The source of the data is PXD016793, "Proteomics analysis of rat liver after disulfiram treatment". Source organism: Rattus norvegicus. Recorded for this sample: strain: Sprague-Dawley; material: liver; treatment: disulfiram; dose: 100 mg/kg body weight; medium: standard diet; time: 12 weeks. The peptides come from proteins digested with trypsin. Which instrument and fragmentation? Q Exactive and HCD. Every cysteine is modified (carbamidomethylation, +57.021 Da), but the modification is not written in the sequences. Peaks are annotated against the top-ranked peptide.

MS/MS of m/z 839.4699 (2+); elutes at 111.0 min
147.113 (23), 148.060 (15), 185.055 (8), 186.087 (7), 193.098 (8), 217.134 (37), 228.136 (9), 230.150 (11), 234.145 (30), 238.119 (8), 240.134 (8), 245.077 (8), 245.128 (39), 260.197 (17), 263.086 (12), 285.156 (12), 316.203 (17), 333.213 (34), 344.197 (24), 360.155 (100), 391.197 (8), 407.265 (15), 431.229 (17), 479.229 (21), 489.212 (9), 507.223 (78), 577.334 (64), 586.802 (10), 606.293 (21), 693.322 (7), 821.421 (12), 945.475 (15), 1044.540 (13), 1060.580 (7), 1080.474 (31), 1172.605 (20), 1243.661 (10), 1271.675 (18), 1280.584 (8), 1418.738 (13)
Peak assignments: 147.113: y1 | 260.197: y2 | 407.265: y3 | 945.475: b8 | 1044.540: b9 | 1172.605: b10 | 586.802: b10 2+ | 1271.675: b11 | 1418.738: b12
Plausible peptides: {"GTRPEQLYVQVFLK": "probable, 90%"}
Formula: C78H124N20O21
Precursor error: +0.2 ppm
Matched intensity: 17%
Backbone bonds with an ion: 6 of 13
Protein: ER membrane protein complex subunit 1 (Emc1, A0A8I5ZYA8)
Residues: 399-412
Protein's organism: Rattus norvegicus
Measured neutral mass: 1676.925 Da